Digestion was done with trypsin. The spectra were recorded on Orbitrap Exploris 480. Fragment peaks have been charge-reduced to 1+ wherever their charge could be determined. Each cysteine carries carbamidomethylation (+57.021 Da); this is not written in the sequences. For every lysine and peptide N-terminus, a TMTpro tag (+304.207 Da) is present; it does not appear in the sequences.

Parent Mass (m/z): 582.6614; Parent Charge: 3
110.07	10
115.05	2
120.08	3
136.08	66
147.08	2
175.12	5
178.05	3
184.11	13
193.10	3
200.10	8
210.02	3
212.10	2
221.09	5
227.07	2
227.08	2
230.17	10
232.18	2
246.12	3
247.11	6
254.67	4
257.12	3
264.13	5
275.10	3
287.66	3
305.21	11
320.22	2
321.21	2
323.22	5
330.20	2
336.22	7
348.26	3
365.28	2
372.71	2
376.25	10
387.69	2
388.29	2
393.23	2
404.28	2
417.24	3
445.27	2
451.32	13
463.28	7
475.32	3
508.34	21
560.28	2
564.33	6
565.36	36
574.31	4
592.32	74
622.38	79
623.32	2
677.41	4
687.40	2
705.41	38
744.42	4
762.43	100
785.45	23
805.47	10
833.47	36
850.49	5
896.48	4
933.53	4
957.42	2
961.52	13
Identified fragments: y1 = 451.32; y2 = 508.34; y2^2 = 254.67; y3 = 565.36; y4 = 622.38; y5 = 785.45; y5^2 = 393.23; b1 = 376.25; b2 = 463.28; b3 = 592.32; b4 = 705.41; b5 = 762.43; b6 = 833.47; b7 = 961.52; y6-17 = 896.48; b2-18 = 445.27; b3-18 = 574.31; b4-18 = 687.40; b5-18 = 744.42; a1 = 348.26; a3 = 564.33; a4 = 677.41; a6 = 805.47; a7 = 933.53; internal-GG = 115.05; internal-YG-28 = 193.10; internal-AQ = 200.10; internal-YG = 221.09; internal-GAQ = 257.12; immonium Y = 136.08; intact tag = 305.21
Possible sequences: {"ASELGAQYGGGK": "near certain, 99%"}
Chemical formula: C64[13C]14H126N16[15N]4O24 | Mass error: +1.1 ppm | Residues the ladder does not order: none